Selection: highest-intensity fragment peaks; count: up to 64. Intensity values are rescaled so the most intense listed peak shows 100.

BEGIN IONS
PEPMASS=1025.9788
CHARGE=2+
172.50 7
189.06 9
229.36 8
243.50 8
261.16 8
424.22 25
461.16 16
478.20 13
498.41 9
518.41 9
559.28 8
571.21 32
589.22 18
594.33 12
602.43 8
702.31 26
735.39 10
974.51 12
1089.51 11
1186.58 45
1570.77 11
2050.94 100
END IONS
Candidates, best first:
1. (pyro)-QFDSQIYPDKDHGIYGGK: 90%
PTMs: cyclisation to pyroglutamate on the N-terminus
Error: -0.1 ppm
Share of listed intensity explained: 76%
Cleavages seen: 8 of 17
Source protein: Dipeptidyl-peptidase-4 (SAMN05444388_101522, A0A1M5GQZ5)
Position in protein: 689-706
Protein's organism: Flavobacterium johnsoniae
Observed mass: 2049.943 Da
Peak identities: y3 = 261.16 | y4 = 424.22 | b4 = 461.16 | int FDSQ = 478.20 | b5-H2O = 571.21 | b5 = 589.22 | y6 = 594.33 | b6 = 702.31 | y9 = 974.51 | y11 = 1186.58 | parent = 2050.94

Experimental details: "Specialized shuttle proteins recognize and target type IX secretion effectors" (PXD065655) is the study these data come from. The sample originates from Flavobacterium johnsoniae. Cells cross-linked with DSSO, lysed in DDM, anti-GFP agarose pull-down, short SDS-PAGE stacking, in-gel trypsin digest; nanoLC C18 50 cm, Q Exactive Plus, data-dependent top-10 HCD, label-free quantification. Conditions of this sample: strain: CJ1827 (streptomycin-resistant derivative of ATCC 17061); material: cell lysate; medium: Casitone Yeast Extract (CYE); extract: anti-GFP co-immunoprecipitation after DSSO cross-linking. Cleaved with trypsin. These spectra were measured on Q Exactive Plus. Fragments with a clear isotope pattern were recalculated as singly charged ions.